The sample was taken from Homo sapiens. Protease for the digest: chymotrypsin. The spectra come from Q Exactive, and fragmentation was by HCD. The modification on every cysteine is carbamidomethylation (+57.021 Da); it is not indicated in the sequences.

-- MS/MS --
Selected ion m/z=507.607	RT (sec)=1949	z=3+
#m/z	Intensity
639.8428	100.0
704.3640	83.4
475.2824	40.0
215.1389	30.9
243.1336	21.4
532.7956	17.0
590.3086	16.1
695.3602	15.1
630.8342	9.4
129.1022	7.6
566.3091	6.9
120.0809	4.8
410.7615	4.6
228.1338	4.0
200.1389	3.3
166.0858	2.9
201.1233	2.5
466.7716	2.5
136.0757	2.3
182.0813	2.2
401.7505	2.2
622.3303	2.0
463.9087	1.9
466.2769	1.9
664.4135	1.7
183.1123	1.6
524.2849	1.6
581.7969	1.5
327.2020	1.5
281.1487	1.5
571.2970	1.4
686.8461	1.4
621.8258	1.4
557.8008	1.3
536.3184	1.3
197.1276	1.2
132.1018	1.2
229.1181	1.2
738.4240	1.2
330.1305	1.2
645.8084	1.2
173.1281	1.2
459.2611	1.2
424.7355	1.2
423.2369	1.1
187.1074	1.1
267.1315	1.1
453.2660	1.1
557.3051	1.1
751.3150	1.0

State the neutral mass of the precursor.
The calculation (m/z − 1.00728) × 3 returns 1519.799 Da.

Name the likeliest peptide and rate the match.
IEVDDERKLRTF (prob. 99%)

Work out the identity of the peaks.
120.08 immonium F
166.09 y1+
201.12 internal EV-CO
215.14 a2+
229.12 internal EV
243.13 b2+
267.13 y2+
330.13 internal VDD
410.76 y6++
423.24 y3+
466.28 y7-H2O++
466.77 y7-NH3++
475.28 y7++
524.28 y8-NH3++
532.80 y8++
536.32 y4+
581.80 y9-NH3++
590.31 y9++
630.83 y10-H2O++
639.84 y10++
664.41 y5+
695.36 y11-H2O++
704.36 y11++

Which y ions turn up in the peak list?
y1, y2, y3, y4, y5, y6, y7, y8, y9, y10 and y11.

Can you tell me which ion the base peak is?
That peak, m/z 639.8428, is y10++: the last 10 residues (VDDERKLRTF), charge 2+.

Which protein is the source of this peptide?
Small ribosomal subunit protein eS6 (RPS6, P62753), residues 16 to 27.

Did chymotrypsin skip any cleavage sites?
1 missed, following L9.